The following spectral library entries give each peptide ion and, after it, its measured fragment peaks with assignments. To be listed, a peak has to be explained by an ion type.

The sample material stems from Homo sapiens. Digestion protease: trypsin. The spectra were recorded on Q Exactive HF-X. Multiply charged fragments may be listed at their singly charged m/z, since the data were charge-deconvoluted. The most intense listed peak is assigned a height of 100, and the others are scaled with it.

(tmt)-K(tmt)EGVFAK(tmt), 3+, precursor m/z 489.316
120.081 / 11 "Imm-F" | 230.171 / 83 "cleaved tag" | 376.277 / 20 "y1" | 447.314 / 16 "y2" | 559.435 / 12 "a1" |
587.429 / 7 "b1" | 594.383 / 17 "y3" | 688.477 / 12 "a2" | 716.473 / 16 "b2" | 750.473 / 9 "y5" |
773.494 / 24 "b3" | 844.568 / 32 "a4" | 872.562 / 20 "b4" | 879.516 / 8 "y6" | 991.636 / 9 "a5" |
1019.629 / 14 "b5" | 1465.938 / 100 "precursor"
ID confidence: almost certain, 99%

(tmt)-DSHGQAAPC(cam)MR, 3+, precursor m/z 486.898
101.071 / 18 "Imm-Q" | 110.072 / 86 "Imm-H" | 112.087 / 12 "Imm-R-NH3" | 158.093 / 16 "y1-NH3" | 175.119 / 67 "y1" |
186.088 / 10 "internal GQ" | 230.171 / 81 "cleaved tag" | 258.092 / 17 "internal PC(cam)" | 282.126 / 10 "y4++" | 345.199 / 27 "b1" |
404.235 / 15 "a2" | 413.208 / 13 "b6++" | 432.230 / 31 "b2" | 541.295 / 100 "a3" | 546.217 / 14 "y4-NH3" |
563.244 / 48 "y4" | 569.290 / 68 "b3" | 626.311 / 36 "b4" | 634.282 / 21 "y5" | 705.318 / 25 "y6" |
754.370 / 45 "b5"
ID confidence: almost certain, 99%